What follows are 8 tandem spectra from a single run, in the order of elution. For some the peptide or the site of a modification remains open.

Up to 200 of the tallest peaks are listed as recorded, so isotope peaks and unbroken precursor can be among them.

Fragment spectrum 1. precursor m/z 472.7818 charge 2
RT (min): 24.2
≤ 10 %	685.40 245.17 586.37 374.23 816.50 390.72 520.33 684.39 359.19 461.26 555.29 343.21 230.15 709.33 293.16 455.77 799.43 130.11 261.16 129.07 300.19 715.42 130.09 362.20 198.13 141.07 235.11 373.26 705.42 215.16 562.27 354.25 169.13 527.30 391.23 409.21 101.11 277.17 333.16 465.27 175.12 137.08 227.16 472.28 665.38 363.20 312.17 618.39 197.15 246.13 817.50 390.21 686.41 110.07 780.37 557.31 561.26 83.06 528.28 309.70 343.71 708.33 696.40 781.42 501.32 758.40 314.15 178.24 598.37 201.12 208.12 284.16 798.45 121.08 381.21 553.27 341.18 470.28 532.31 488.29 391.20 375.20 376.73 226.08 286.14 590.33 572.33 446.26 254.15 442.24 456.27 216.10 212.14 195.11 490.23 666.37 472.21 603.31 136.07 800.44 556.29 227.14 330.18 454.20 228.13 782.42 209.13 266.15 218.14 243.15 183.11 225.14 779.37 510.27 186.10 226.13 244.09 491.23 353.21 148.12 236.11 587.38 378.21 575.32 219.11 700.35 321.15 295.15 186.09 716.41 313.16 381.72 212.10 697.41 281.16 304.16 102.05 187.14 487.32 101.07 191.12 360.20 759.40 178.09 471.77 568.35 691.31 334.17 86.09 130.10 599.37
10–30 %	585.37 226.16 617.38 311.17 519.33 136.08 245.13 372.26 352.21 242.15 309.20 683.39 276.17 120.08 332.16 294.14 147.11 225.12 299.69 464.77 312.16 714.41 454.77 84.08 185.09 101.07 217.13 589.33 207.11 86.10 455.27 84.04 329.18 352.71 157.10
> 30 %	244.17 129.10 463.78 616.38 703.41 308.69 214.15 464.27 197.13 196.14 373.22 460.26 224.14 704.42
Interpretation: QLSPFKPK (prob. 0.99)
Mods: none; Mass error: -0.1 ppm; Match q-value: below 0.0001
Assigned peaks: 84.04 = immonium Q-17, 84.08 = immonium K-17, 86.10 = immonium L/I, 101.07 = a1, 101.11 = immonium K, 120.08 = immonium F, 121.08 = immonium F 13C, 129.10 = y1-18, 130.09 = y1-17, 130.11 = y1-18 13C, 147.11 = y1, 148.12 = y1 13C, 157.10 = internal SP-28, 183.11 = internal LS-18, 185.09 = internal SP, 186.10 = internal SP 13C, 201.12 = internal LS, 214.15 = a2, 215.16 = a2 13C, 217.13 = internal PF-28, 218.14 = internal PF-28 13C, 224.14 = b2-18, 225.12 = b2-17, 225.14 = b2-18 13C, 226.13 = b2-17 13C, 226.16 = y2-18, 227.14 = y2-17, 227.16 = y2-18 13C, 242.15 = b2, 243.15 = b2 13C, 244.17 = y2, 245.13 = internal PF, 245.17 = y2 13C, 246.13 = internal PF 13C, 276.17 = internal FK, 277.17 = internal FK 13C, 308.69 = y5^2, 309.20 = y5^2 13C, 309.70 = y5^2 13C2, 311.17 = b3-18, 312.16 = b3-17, 312.17 = b3-18 13C, 313.16 = b3-17 13C, 314.15 = internal SPF-18, 329.18 = b3, 330.18 = b3 13C, 332.16 = internal SPF, 333.16 = internal SPF 13C, 334.17 = internal SPF 13C2, 343.21 = y6-18^2, 343.71 = y6-18^2 13C, 352.21 = y6^2, 352.71 = y6^2 13C, 353.21 = y6^2 13C2, 354.25 = y3-18, 372.26 = y3, 373.22 = internal PFK, 373.26 = y3 13C, 374.23 = internal PFK 13C, 390.72 = b7-18^2, 391.23 = b7-18^2 13C, 409.21 = b4-17, 460.26 = internal SPFK, 461.26 = internal SPFK 13C, 463.78 = parent-18^2, 464.27 = parent-18^2 13C, 464.77 = parent-18^2 13C2, 465.27 = parent-18^2 13C3, 470.28 = internal PFKP, 501.32 = y4-18, 519.33 = y4, 520.33 = y4 13C, 555.29 = b5-18, 616.38 = y5, 617.38 = y5 13C, 618.39 = y5 13C2, 683.39 = b6-18, 684.39 = b6-18 13C, 685.40 = y6-18, 686.41 = y6-18 13C, 703.41 = y6, 704.42 = y6 13C, 705.42 = y6 13C2, 781.42 = b7-17, 782.42 = b7-17 13C, 798.45 = b7, 816.50 = y7, 817.50 = y7 13C
Apparently also in the isolation window: YAFADNNK (2+), giving 235.11 = b2, 261.16 = y2, 375.20 = y3, 490.23 = y4, 561.26 = y5, 708.33 = y6, 779.37 = y7

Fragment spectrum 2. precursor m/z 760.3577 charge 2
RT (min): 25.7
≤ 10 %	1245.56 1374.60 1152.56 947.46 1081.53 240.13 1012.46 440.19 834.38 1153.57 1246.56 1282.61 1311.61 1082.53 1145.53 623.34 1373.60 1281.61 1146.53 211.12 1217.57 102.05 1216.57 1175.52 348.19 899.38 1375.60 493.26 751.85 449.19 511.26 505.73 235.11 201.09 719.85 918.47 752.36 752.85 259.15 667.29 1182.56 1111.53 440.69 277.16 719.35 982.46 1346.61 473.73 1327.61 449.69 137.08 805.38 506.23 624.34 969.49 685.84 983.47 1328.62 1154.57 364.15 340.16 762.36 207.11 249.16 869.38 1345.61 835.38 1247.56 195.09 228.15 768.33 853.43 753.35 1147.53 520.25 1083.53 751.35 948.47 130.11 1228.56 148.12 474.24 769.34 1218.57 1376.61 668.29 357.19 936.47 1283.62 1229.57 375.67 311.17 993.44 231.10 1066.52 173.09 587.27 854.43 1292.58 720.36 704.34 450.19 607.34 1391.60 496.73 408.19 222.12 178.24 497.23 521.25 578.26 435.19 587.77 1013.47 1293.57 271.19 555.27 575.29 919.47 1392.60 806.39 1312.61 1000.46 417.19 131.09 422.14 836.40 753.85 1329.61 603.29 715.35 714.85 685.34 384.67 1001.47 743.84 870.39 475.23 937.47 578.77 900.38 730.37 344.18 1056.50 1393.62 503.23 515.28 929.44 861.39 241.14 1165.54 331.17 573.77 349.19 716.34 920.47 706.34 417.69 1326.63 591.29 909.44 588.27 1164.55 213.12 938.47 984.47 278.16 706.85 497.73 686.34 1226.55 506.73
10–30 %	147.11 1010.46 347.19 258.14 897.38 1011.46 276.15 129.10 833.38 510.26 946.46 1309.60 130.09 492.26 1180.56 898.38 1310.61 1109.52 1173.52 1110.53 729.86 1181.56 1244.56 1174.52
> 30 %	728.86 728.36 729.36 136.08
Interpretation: AREYM[Oxidation]TELYAEK (prob. 0.99)
Mods: oxidation on M5; Mass error: -1.1 ppm; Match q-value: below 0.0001
Assigned peaks: 102.05 = immonium E, 129.10 = y1-18, 130.09 = y1-17, 130.11 = y1-18 13C, 131.09 = y1-17 13C, 136.08 = immonium Y, 137.08 = immonium Y 13C, 147.11 = y1, 148.12 = y1 13C, 173.09 = internal AE-28, 201.09 = internal AE, 207.11 = internal YA-28, 211.12 = b2-17, 228.15 = b2, 231.10 = internal TE, 235.11 = internal YA, 249.16 = internal LY-28, 258.14 = y2-18, 259.15 = y2-18 13C, 276.15 = y2, 277.16 = internal LY, 278.16 = internal LY 13C, 340.16 = b3-17, 344.18 = internal TEL, 347.19 = y3, 348.19 = y3 13C, 349.19 = y3 13C2, 357.19 = b3, 364.15 = internal YAE, 375.67 = b6-18^2, 384.67 = b6^2, 440.19 = b7-18^2, 440.69 = b7-18^2 13C, 449.19 = b7^2, 449.69 = b7^2 13C, 450.19 = b7^2 13C2, 492.26 = a4, 493.26 = a4 13C, 496.73 = b8-18^2, 497.23 = b8-18^2 13C, 497.73 = b8-18^2 13C2, 503.23 = b4-17, 505.73 = b8^2, 506.23 = b8^2 13C, 506.73 = b8^2 13C2, 510.26 = y4, 511.26 = y4 13C, 520.25 = b4, 521.25 = b4 13C, 578.26 = b9-18^2, 578.77 = b9-18^2 13C, 587.27 = b9^2, 587.77 = b9^2 13C, 588.27 = b9^2 13C2, 603.29 = b5-64, 623.34 = y5, 624.34 = y5 13C, 667.29 = b5, 668.29 = b5 13C, 704.34 = b6-64, 728.36 = parent-64^2, 728.86 = parent-64^2 13C, 729.36 = parent-64^2 13C2, 729.86 = parent-64^2 13C3, 751.35 = parent-18^2, 768.33 = b6, 769.34 = b6 13C, 833.38 = b7-64, 834.38 = b7-64 13C, 835.38 = b7-64 13C2, 836.40 = b7-64 13C3, 853.43 = y7, 854.43 = y7 13C, 869.38 = a7, 870.39 = a7 13C, 897.38 = b7, 898.38 = b7 13C, 899.38 = b7 13C2, 900.38 = b7 13C3, 936.47 = y8-64, 937.47 = y8-64 13C, 938.47 = y8-64 13C2, 946.46 = b8-64, 947.46 = b8-64 13C, 948.47 = b8-64 13C2, 982.46 = a8, 983.47 = a8 13C, 984.47 = a8 13C2, 1000.46 = y8, 1001.47 = y8 13C, 1010.46 = b8, 1011.46 = b8 13C, 1012.46 = b8 13C2, 1013.47 = b8 13C3, 1109.52 = b9-64, 1110.53 = b9-64 13C, 1111.53 = b9-64 13C2, 1145.53 = y9-18, 1146.53 = y9-18 13C, 1147.53 = y9-18 13C2, 1173.52 = b9, 1174.52 = b9 13C, 1175.52 = b9 13C2, 1180.56 = b10-64, 1181.56 = b10-64 13C, 1182.56 = b10-64 13C2, 1216.57 = a10, 1217.57 = a10 13C, 1218.57 = a10 13C2, 1226.55 = b10-18, 1244.56 = b10, 1245.56 = b10 13C, 1246.56 = b10 13C2, 1247.56 = b10 13C3, 1292.58 = y10, 1309.60 = b11-64, 1310.61 = b11-64 13C, 1311.61 = b11-64 13C2, 1312.61 = b11-64 13C3, 1345.61 = a11, 1346.61 = a11 13C, 1373.60 = b11

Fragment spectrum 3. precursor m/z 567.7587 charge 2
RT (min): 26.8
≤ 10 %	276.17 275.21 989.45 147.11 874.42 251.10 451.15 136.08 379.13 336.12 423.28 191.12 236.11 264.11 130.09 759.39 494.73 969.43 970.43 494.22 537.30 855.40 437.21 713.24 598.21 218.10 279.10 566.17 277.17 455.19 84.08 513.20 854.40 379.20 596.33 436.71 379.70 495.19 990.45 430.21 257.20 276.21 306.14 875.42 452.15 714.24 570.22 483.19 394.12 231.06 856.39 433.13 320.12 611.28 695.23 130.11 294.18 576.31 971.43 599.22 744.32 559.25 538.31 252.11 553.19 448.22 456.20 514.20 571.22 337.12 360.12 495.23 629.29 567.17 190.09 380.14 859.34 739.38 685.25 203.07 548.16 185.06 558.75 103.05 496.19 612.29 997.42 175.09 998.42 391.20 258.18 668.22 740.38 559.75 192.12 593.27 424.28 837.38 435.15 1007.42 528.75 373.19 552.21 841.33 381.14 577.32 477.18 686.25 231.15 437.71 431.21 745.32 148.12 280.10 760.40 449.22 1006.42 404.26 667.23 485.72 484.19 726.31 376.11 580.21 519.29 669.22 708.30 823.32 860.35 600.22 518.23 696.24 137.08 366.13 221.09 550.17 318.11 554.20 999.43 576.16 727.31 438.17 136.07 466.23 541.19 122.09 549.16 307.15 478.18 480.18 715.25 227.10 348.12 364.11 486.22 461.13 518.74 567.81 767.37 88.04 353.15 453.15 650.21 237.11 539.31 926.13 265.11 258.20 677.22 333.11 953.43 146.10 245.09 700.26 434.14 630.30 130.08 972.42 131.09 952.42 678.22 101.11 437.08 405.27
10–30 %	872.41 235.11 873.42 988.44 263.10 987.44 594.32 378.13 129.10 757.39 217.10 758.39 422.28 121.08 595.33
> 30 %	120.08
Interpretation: FDDYGDFKK (prob. 0.99)
Mods: none; Mass error: -0.1 ppm; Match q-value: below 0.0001
Assigned peaks: 84.08 = immonium K-17, 88.04 = immonium D, 101.11 = immonium K, 120.08 = immonium F, 121.08 = immonium F 13C, 122.09 = immonium F 13C2, 129.10 = y1-18, 130.09 = y1-17, 130.11 = y1-18 13C, 131.09 = y1-17 13C, 136.08 = immonium Y, 137.08 = immonium Y 13C, 147.11 = y1, 148.12 = y1 13C, 203.07 = internal DD-28, 221.09 = internal YG, 231.06 = internal DD, 235.11 = a2, 236.11 = a2 13C, 237.11 = a2 13C2, 245.09 = b2-18, 251.10 = internal DY-28, 252.11 = internal DY-28 13C, 257.20 = y2-18, 258.18 = y2-17, 258.20 = y2-18 13C, 263.10 = b2, 264.11 = b2 13C, 265.11 = b2 13C2, 275.21 = y2, 276.17 = internal FK, 276.21 = y2 13C, 277.17 = internal FK 13C, 279.10 = internal DY, 280.10 = internal DY 13C, 320.12 = internal GDF, 336.12 = internal DYG, 337.12 = internal DYG 13C, 360.12 = b3-18, 378.13 = b3, 379.13 = b3 13C, 379.20 = y6^2, 379.70 = y6^2 13C, 380.14 = b3 13C2, 391.20 = internal DFK, 394.12 = internal DDY, 404.26 = y3-18, 405.27 = y3-18 13C, 422.28 = y3, 423.28 = y3 13C, 424.28 = y3 13C2, 436.71 = y7^2, 448.22 = internal GDFK, 449.22 = internal GDFK 13C, 451.15 = internal DDYG, 452.15 = internal DDYG 13C, 453.15 = internal DDYG 13C2, 483.19 = internal YGDF, 484.19 = internal YGDF 13C, 494.22 = y8^2, 494.73 = y8^2 13C, 495.23 = y8^2 13C2, 513.20 = a4, 514.20 = a4 13C, 519.29 = y4-18, 537.30 = y4, 538.31 = y4 13C, 539.31 = y4 13C2, 541.19 = b4, 558.75 = parent-18^2, 559.25 = parent-18^2 13C, 559.75 = parent-18^2 13C2, 570.22 = a5, 571.22 = a5 13C, 576.31 = y5-18, 577.32 = y5-18 13C, 580.21 = b5-18, 594.32 = y5, 595.33 = y5 13C, 596.33 = y5 13C2, 598.21 = b5, 599.22 = b5 13C, 600.22 = b5 13C2, 685.25 = a6, 686.25 = a6 13C, 695.23 = b6-18, 696.24 = b6-18 13C, 713.24 = b6, 714.24 = b6 13C, 715.25 = b6 13C2, 739.38 = y6-18, 740.38 = y6-18 13C, 757.39 = y6, 758.39 = y6 13C, 759.39 = y6 13C2, 760.40 = y6 13C3, 854.40 = y7-18, 872.41 = y7, 873.42 = y7 13C, 874.42 = y7 13C2, 875.42 = y7 13C3, 969.43 = y8-18, 970.43 = y8-18 13C, 971.43 = y8-18 13C2, 987.44 = y8, 988.44 = y8 13C, 989.45 = y8 13C2, 990.45 = y8 13C3

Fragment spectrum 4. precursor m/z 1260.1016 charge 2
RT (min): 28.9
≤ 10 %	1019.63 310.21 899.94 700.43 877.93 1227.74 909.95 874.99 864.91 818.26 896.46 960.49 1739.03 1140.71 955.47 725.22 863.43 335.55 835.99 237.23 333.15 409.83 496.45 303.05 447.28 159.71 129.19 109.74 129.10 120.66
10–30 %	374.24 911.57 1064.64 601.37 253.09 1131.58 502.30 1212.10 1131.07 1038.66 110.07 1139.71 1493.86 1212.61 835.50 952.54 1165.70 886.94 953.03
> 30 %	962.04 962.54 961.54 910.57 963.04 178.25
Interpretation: KPGVWNLEDFDPDPFMEQLNK (prob. 0.60); something unlisted (prob. 0.40)
Assigned peaks: 129.10 = y1-18, 374.24 = y3, 502.30 = y4

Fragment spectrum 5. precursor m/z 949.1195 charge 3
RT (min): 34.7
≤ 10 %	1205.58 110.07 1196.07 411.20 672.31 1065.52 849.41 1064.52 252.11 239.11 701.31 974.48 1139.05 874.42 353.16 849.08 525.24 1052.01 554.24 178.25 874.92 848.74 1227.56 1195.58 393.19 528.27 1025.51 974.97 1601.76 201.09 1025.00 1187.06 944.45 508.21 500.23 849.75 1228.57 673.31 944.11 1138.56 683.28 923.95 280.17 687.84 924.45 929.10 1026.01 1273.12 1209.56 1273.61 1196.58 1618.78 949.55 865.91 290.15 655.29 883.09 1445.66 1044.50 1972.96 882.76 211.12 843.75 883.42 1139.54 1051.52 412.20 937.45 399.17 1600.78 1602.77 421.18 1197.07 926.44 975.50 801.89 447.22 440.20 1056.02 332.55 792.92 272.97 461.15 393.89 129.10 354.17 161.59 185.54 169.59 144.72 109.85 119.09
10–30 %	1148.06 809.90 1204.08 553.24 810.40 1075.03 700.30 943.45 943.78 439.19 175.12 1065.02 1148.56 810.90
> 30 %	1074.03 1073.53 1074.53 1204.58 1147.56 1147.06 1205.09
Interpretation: AETHNFPTTVEPFNGAATGTGGEIRDR (prob. 0.99)
Mods: none; Mass error: -2.1 ppm; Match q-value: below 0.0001
Assigned peaks: 110.07 = immonium H, 175.12 = y1, 201.09 = b2, 211.12 = internal TH-28, 239.11 = internal TH, 252.11 = internal HN, 280.17 = y4^2, 290.15 = y2, 353.16 = internal THN, 399.17 = internal HNF, 411.20 = a4, 412.20 = a4 13C, 421.18 = b4-18, 439.19 = b4, 440.20 = b4 13C, 447.22 = internal FPTT, 500.23 = b9^2, 525.24 = a5, 528.27 = internal PTTVE, 553.24 = b5, 554.24 = b5 13C, 672.31 = a6, 673.31 = a6 13C, 683.28 = b6-17, 687.84 = y14^2, 700.30 = b6, 701.31 = b6 13C, 809.90 = y16^2, 810.40 = y16^2 13C, 810.90 = y16^2 13C2, 848.74 = y24^3, 849.08 = y24^3 13C, 849.41 = y24^3 13C2, 849.75 = y24^3 13C3, 865.91 = y17-17^2, 874.42 = y17^2, 874.92 = y17^2 13C, 923.95 = y18^2, 924.45 = y18^2 13C, 974.48 = y19^2, 974.97 = y19^2 13C, 1025.00 = y20^2, 1025.51 = y20^2 13C, 1026.01 = y20^2 13C2, 1044.50 = y10-17, 1064.52 = y21-18^2, 1065.02 = y21-17^2, 1065.52 = y21-17^2 13C, 1073.53 = y21^2, 1074.03 = y21^2 13C, 1074.53 = y21^2 13C2, 1075.03 = y21^2 13C3, 1138.56 = y22-17^2, 1139.05 = y22-17^2 13C, 1139.54 = y22-17^2 13C2, 1147.06 = y22^2, 1147.56 = y22^2 13C, 1148.06 = y22^2 13C2, 1148.56 = y22^2 13C3, 1195.58 = y23-17^2, 1196.07 = y23-17^2 13C, 1196.58 = y23-17^2 13C2, 1204.08 = y23^2, 1204.58 = y23^2 13C, 1205.09 = y23^2 13C2, 1205.58 = y23^2 13C3, 1227.56 = b11, 1228.57 = b11 13C, 1600.78 = y16-18, 1601.76 = y16-17, 1602.77 = y16-17 13C, 1618.78 = y16

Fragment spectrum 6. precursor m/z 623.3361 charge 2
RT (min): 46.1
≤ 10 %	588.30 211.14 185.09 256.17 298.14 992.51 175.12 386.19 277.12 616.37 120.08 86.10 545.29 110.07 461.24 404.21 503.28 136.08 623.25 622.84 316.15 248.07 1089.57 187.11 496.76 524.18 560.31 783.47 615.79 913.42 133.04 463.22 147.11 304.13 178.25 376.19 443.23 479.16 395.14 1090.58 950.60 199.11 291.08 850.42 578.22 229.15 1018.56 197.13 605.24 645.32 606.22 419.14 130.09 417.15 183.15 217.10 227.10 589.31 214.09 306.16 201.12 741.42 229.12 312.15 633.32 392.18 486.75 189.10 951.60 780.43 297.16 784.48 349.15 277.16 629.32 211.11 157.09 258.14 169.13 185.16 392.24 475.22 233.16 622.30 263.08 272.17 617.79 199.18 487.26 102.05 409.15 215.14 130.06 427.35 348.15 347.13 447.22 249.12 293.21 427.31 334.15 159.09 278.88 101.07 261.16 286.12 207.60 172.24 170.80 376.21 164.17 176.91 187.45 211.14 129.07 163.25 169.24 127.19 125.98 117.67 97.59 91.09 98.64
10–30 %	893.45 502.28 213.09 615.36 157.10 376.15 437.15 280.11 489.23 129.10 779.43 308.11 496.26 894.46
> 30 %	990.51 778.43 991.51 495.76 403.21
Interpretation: GVVPDYLVPMR (prob. 0.99)
Mods: none; Mass error: -0.9 ppm; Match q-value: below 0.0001
Assigned peaks: 86.10 = immonium L/I, 129.10 = a2, 136.08 = immonium Y, 157.10 = b2, 169.13 = internal VP-28, 175.12 = y1, 185.09 = internal PD-28, 197.13 = internal VP, 213.09 = internal PD, 214.09 = internal PD 13C, 256.17 = b3, 277.16 = internal YL, 306.16 = y2, 312.15 = internal VPD, 376.15 = internal PDY, 386.19 = y3-17, 392.18 = internal DYL, 403.21 = y3, 404.21 = y3 13C, 486.75 = y8-18^2, 487.26 = y8-18^2 13C, 489.23 = internal PDYL, 495.76 = y8^2, 496.26 = y8^2 13C, 496.76 = y8^2 13C2, 502.28 = y4, 503.28 = y4 13C, 545.29 = y9^2, 588.30 = internal PDYLV, 589.31 = internal PDYLV 13C, 615.36 = y5, 616.37 = y5 13C, 778.43 = y6, 779.43 = y6 13C, 780.43 = y6 13C2, 893.45 = y7, 894.46 = y7 13C, 990.51 = y8, 991.51 = y8 13C, 992.51 = y8 13C2, 1089.57 = y9, 1090.58 = y9 13C

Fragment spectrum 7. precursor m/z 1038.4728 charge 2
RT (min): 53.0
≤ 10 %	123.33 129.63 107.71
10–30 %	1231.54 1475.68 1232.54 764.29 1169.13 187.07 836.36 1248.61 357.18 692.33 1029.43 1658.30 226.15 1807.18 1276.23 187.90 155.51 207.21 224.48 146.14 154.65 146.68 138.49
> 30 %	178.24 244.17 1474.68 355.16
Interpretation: GLGEMNPEQLWETTMDPK (prob. 0.90)
Mods: none; Mass error: -1.4 ppm; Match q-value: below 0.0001
Assigned peaks: 226.15 = y2-18, 244.17 = y2, 355.16 = internal PEQ, 357.18 = b4, 692.33 = y6, 1248.61 = y10, 1474.68 = y12, 1475.68 = y12 13C

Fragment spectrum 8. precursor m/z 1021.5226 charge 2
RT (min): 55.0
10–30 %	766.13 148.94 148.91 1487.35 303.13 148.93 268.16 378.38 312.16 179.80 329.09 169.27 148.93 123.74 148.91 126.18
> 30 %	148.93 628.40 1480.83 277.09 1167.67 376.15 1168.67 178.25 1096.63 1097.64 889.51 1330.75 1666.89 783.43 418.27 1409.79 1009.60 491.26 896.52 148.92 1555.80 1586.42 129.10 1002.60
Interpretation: M[Oxidation]EVDAAELASLLTDLHVAK (prob. 0.99)
Mods: oxidation on M1; Mass error: -4.7 ppm; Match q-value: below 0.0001
Assigned peaks: 129.10 = y1-18, 277.09 = b2, 312.16 = b3-64, 376.15 = b3, 783.43 = y7, 896.52 = y8, 1009.60 = y9, 1096.63 = y10, 1097.64 = y10 13C, 1167.67 = y11, 1168.67 = y11 13C, 1409.79 = y13, 1480.83 = y14, 1666.89 = y16

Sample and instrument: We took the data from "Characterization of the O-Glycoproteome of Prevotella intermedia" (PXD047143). Taxonomy: Prevotella intermedia ATCC 25611 = DSM 20706. Digestion protease: trypsin. Analysis was carried out on Orbitrap Fusion Lumos.